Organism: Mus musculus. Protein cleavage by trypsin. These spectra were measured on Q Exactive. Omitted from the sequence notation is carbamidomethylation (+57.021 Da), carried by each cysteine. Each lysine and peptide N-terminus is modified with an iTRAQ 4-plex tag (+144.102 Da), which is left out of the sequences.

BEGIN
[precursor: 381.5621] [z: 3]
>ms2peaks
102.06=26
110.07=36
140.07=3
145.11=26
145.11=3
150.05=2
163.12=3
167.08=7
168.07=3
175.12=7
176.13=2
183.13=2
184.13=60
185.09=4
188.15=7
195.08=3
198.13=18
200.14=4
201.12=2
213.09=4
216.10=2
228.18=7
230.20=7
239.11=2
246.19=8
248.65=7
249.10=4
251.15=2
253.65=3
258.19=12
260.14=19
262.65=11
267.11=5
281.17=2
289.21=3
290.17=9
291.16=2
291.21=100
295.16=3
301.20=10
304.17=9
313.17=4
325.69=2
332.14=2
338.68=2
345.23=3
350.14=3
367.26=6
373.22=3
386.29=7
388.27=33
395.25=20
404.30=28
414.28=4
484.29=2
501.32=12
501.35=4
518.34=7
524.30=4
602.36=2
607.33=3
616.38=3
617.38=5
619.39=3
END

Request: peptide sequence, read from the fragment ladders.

With m/z 381.5621 and charge 3+, the precursor has a neutral mass of 1141.664 Da.

Stepping through the y ions from the C-terminus, beginning from water plus a proton (19.018):
y1 291.21: +272.19 = K(+144.10)
y2 404.30: +113.09 = L/I
y3 518.34: +114.04 = N
y4 619.39: +101.05 = T
MH+ exceeds the last y ion by 523.28, corresponding to an unresolved gap

b series, N-terminal end first, starting from the mass of a proton (1.007):
b1 258.19: +257.18 = L/I with the terminal +144.10
b2 395.25: +137.06 = H
b3 524.30: +129.05 = E

It matches IHETNLK, which is 1141.670 Da by calculation. The ladders do not distinguish L from I.

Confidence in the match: secure, 99%
Ion assignments:
291.21  y1
404.30  y2
518.34  y3
619.39  y4
258.19  b1
395.25  b2
198.13  b2++
524.30  b3
262.65  b3++
313.17  b4++
386.29  y2-H2O
501.32  y3-NH3
602.36  y4-NH3
253.65  b3-H2O++
607.33  b4-H2O
304.17  b4-H2O++
230.20  a1
367.26  a2
216.10  int TN
239.11  int HE-CO
249.10  int HE-H2O
267.11  int HE
102.06  imm. E
110.07  imm. H
145.11  cleaved tag